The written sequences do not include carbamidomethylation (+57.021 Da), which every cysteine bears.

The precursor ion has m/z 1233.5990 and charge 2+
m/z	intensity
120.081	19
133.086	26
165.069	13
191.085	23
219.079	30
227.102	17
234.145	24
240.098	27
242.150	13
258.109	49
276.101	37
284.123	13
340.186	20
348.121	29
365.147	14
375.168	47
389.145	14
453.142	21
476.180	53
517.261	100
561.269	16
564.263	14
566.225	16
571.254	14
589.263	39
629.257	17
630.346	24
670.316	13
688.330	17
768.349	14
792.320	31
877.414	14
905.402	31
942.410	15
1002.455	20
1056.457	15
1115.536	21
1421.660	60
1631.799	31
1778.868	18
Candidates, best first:
1. SMEQIVFPIPEICEYLPADSK (prob. 99%)
PTMs: only the fixed ones
Explained intensity: 71%
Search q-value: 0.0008
Measured neutral mass: 2465.183 Da
What each peak is:
234.15	y2
517.26	y5
630.35	y6
1421.66	y12
1631.80	y14
1778.87	y15
219.08	b2
348.12	b3
476.18	b4
589.26	b5
688.33	b6
571.25	b5-H2O
670.32	b6-H2O
191.09	a2
561.27	a5
227.10	internal-PE
240.10	internal-EQ-H2O
242.15	internal-QI
258.11	internal-EQ
284.12	internal-PAD
340.19	internal-IPE
453.14	internal-CEY
566.23	internal-ICEY
629.26	internal-PEICE
792.32	internal-PEICEY
120.08	F immonium

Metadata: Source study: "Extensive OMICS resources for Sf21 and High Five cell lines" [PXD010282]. Organisms in this study: Spodoptera frugiperda and Trichoplusia ni. Digestion enzyme: trypsin. Fragment m/z values are singly charged equivalents where a charge could be assigned, and as recorded otherwise.